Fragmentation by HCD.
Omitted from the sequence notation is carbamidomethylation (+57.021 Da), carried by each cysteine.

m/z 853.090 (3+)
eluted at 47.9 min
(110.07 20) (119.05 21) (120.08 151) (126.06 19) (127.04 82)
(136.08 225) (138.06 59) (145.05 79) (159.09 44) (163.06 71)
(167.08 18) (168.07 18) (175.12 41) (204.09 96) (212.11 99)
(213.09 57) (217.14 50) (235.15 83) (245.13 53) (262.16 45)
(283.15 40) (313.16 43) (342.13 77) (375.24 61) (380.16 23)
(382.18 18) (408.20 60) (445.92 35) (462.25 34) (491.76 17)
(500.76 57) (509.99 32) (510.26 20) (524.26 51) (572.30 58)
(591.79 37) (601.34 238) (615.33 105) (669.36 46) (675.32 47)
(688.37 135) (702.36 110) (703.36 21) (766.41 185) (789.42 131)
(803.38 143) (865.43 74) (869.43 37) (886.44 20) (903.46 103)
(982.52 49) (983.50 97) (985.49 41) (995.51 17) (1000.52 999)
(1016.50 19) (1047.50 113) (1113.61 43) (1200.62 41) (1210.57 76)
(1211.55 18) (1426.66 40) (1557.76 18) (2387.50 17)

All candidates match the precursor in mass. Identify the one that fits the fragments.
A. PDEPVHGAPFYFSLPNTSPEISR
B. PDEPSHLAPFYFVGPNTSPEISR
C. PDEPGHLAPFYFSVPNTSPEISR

A
Per candidate, the matched b and y ions number 18 for A, 13 for B and 12 for C.

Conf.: 99%
Marked peaks:
mz,ion
110.07,H immonium
120.08,F immonium
136.08,Y immonium
175.12,y1
212.11,int(PN)
213.09,b2
245.13,y2-NH3
262.16,y2
313.16,int(PNT)
342.13,b3
375.24,y3
408.20,int(PFY)
462.25,int(PVHGA)
491.76,y9-H2O 2+
500.76,y9 2+
524.26,b10 2+
601.34,y5
675.32,b6
688.37,y6
789.42,y7
803.38,b8
869.43,y15-NH3 2+
886.44,y8-NH3
903.46,y8
982.52,y9-H2O
983.50,y9-NH3
1000.52,y9
1047.50,b10
1113.61,y10
1210.57,b11
1426.66,b13-H2O
1557.76,b14